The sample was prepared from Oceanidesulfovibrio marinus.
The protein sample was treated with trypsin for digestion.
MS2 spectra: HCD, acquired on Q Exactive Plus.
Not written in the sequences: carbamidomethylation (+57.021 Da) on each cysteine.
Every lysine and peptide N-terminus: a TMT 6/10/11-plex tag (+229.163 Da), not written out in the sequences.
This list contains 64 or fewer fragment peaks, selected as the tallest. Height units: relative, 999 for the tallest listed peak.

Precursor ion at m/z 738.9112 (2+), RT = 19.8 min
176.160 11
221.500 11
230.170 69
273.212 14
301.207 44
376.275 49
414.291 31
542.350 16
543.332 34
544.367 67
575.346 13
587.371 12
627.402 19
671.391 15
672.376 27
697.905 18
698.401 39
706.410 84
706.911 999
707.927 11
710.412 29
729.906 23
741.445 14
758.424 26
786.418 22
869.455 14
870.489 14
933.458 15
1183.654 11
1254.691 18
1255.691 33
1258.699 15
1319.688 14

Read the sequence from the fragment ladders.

The neutral mass calculated from the precursor m/z 738.9112 and charge 2+ is 1475.808 Da.

In the b series, reading runs from the N-terminus and begins at a proton (1.007):
b1 301.207: +300.200 = A with the terminal +229.16
b2 414.291: +113.084 = L/I
b3 543.332: +129.041 = E
b4 672.376: +129.044 = E
b5 786.418: +114.042 = N
b6 933.458: +147.040 = M(+15.99)
The whole peptide (MH+ - H2O) lies 525.35 above the last b ion, matching an unread stretch

So far the sequence reads ALEENM[Oxidation][gap 525.35], with masses in place of the unread parts. Each L may be isoleucine.

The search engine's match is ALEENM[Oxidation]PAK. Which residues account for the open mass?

525.35: PAK[TMT6plex], 525.348 by calculation
The peptide's calculated mass is 1475.806 Da.

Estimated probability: 99%
Ions assigned:
ion	m/z
y1 +K	376.275
y3 +PA	544.367
b1 +A	301.207
b2 +L	414.291
b3 +E	543.332
b4 +E	672.376
b5 +N	786.418
b6 +M[Oxidation]	933.458
y4-CH4SO	627.402
y5-CH4SO	741.445
y6-CH4SO	870.489
b6-CH4SO	869.455
a1	273.212
a5	758.424
precursor-CH4SO²⁺	706.911
precursor-H2O²⁺	729.906
cleaved tag	230.170